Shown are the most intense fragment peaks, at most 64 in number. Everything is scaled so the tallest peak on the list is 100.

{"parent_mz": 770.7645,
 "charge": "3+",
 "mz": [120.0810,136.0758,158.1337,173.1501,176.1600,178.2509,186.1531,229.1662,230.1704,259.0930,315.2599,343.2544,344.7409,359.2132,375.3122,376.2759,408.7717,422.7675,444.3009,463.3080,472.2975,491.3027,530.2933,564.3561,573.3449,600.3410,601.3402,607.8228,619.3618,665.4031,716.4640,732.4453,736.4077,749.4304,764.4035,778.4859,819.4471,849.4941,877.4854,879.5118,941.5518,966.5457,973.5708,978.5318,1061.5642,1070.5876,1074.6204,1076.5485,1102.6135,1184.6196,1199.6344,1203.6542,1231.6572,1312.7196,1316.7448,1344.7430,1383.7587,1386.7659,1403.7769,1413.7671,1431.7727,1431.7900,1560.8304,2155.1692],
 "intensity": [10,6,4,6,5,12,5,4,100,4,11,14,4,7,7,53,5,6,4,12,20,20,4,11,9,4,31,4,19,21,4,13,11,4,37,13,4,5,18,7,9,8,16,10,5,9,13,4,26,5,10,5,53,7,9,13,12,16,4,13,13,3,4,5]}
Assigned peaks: 376.2759 y1, 491.3027 y2, 619.3618 y3, 732.4453 y4, 879.5118 y5, 966.5457 y6, 359.2132 b1, 716.4640 b2, 422.7675 b3^2, 973.5708 b4, 1102.6135 b5, 1231.6572 b6, 1344.7430 b7, 1431.7727 b8, 607.8228 b6-NH3^2, 1413.7671 b8-H2O, 1560.8304 b9-H2O, 1074.6204 a5, 1203.6542 a6, 1316.7448 a7, 1403.7769 a8, 120.0810 imm F, 230.1704 intact tag
Best candidate: [TMT6plex]-EK[TMT6plex]QEEELSFLQDK[TMT6plex]
Confidence in the match: firm
Modifications: a TMT 6/10/11-plex tag on the N-terminus, a TMT 6/10/11-plex tag on K2 and a TMT 6/10/11-plex tag on K13
Elemental formula: C94[13C]12H171N20[15N]3O33
Calculated monoisotopic mass: 2309.2723 Da
Backbone bonds with an ion: 12 of 12
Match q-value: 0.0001
From protein: Periplakin (PPL, O60437)
Protein positions: 1085-1097
Measured neutral mass: 2309.272 Da
Residues whose order the peaks leave open: none

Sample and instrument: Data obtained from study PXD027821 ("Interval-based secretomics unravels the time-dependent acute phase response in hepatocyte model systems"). Source species: Homo sapiens. Sample conditions: material: secretome (cell culture supernatant). Digested with trypsin. Note that the instrument was Q Exactive.